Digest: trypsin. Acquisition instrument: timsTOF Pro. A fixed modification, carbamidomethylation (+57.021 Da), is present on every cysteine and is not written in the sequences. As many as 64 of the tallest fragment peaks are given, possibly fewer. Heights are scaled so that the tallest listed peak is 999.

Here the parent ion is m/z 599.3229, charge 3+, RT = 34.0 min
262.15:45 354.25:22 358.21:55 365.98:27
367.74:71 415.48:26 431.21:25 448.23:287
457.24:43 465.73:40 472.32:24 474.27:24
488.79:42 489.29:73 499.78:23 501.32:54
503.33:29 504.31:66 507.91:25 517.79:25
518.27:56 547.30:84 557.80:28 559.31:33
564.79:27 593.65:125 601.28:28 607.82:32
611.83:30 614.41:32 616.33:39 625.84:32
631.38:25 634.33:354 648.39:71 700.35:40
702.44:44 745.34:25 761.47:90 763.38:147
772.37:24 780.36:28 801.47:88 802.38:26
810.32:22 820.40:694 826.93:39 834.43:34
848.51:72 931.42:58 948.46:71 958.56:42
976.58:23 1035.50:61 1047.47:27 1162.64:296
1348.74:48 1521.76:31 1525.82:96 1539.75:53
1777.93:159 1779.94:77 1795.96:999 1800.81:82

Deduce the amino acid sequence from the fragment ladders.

With a charge of 3+, the precursor at m/z 599.3229 amounts to 1794.947 Da as a neutral molecule.

Start at 19.018 (water plus a proton) and follow the y series from the C-terminus:
y2 262.15: +243.13 = a gap that fits D + K, or R + S (order open)
y3 448.23: +186.08 = W
y4 547.30: +99.07 = V
y5 634.33: +87.03 = S
y6 763.38: +129.05 = E
y7 820.40: +57.02 = G
y8 948.46: +128.06 = Q
y9 1035.50: +87.04 = S
Delta (MH+ - last y): 760.45 = an unassigned stretch

The b series goes from the N-terminus, and its starting value is a proton (1.007):
b ion 354.25: +353.24 = an unassigned stretch
b ion 501.32: +147.07 = F
b ion 614.41: +113.09 = L/I
b ion 761.47: +147.06 = F
b ion 848.51: +87.04 = S
b ion 1162.64: +314.13 = a gap that fits Q + W (order open)
b ion 1348.74: +186.10 = a gap that fits S + V (order open)
Step from the last b ion to MH+ less water: 429.20 = an unassigned stretch

So far the sequence reads (353.24 Da)FLFSQGESVW(243.13 Da), with masses in place of the unread parts. Read L as L or I.

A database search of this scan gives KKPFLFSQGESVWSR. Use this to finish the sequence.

The gap of 353.24 is KKP, calculated 353.243.
The gap of 243.13 is SR, calculated 243.133.
The peptide's calculated mass is 1794.942 Da.

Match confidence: secure, 99%
Peak annotations: y2 = 262.15, b3 = 354.25, int PFL = 358.21, y3-NH3 = 431.21, y3 = 448.23, y8-H2O²⁺ = 465.73, b8²⁺ = 488.79, b4 = 501.32, y4 = 547.30, p-NH3³⁺ = 593.65, b5 = 614.41, y5-H2O = 616.33, y5 = 634.33, b6 = 761.47, y6 = 763.38, y7-H2O = 802.38, y7 = 820.40, y14²⁺ = 834.43, b7 = 848.51, y8-NH3 = 931.42, y8 = 948.46, b8-H2O = 958.56, y9 = 1035.50, b10 = 1162.64, b12 = 1348.74, y13-H2O = 1521.76, y13 = 1539.75, p = 1795.96